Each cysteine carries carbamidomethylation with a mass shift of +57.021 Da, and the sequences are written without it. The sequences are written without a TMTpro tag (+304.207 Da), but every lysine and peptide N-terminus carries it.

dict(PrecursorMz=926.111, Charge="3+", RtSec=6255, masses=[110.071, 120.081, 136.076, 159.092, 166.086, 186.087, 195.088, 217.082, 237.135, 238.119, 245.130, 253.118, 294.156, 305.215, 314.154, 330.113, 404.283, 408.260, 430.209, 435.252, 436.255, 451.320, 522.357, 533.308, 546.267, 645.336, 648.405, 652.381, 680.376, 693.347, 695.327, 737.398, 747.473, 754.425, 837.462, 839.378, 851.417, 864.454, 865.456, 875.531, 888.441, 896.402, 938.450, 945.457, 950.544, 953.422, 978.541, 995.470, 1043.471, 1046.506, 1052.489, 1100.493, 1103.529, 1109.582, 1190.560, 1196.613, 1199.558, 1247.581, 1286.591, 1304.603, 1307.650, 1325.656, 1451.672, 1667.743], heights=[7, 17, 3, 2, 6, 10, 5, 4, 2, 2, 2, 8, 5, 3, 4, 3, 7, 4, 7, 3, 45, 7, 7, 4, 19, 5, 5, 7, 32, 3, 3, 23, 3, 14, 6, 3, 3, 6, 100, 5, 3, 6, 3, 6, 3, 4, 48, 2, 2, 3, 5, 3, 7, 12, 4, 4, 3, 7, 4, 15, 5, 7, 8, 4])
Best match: MPFGQLMSEFGGSGTGGWVHGVSF
How sure: 0.99
Other contenders: none
PTMs: only the fixed ones | Molecular formula: C120[13C]7H183N29[15N]2O35S2 | Backbone bonds with an ion: 20 of 23 | Source protein: Actin-related protein 2/3 complex subunit 1A (Arpc1a, Q99PD4) | Neutral mass: 2775.311 Da | Cleavage: one end was not made by the enzyme
Ion assignments: 110.071 immonium H | 120.081 immonium F | 159.092 immonium W | 166.086 y1 | 186.087 internal GQ | 195.088 internal HG | 217.082 internal SE | 237.135 internal VH | 245.130 internal PF | 253.118 y2 | 294.156 internal VHG | 305.215 cleaved tag | 408.260 a1 | 430.209 internal PFGQ | 436.255 b1 | 533.308 b2 | 546.267 y5 | 645.336 y6 | 652.381 a3 | 680.376 b3 | 737.398 b4 | 837.462 a5 | 865.456 b5 | 888.441 y8 | 945.457 y9 | 950.544 a6 | 978.541 b6 | 1046.506 y10 | 1103.529 y11 | 1109.582 b7 | 1190.560 y12 | 1196.613 b8 | 1247.581 y13 | 1286.591 y14-H2O | 1304.603 y14 | 1307.650 b9-H2O | 1325.656 b9 | 1451.672 y15 | 1667.743 y17

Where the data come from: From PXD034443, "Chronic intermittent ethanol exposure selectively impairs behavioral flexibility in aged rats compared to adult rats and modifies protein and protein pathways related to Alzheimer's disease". The specimen is from Rattus norvegicus. Sample conditions: material: hippocampus; time: young adult (8 weeks old at start); tmt mix: ethanol gavage and water gavage rats; fraction: 16. Digestion protease: trypsin. Mass spectrometer: Q Exactive HF.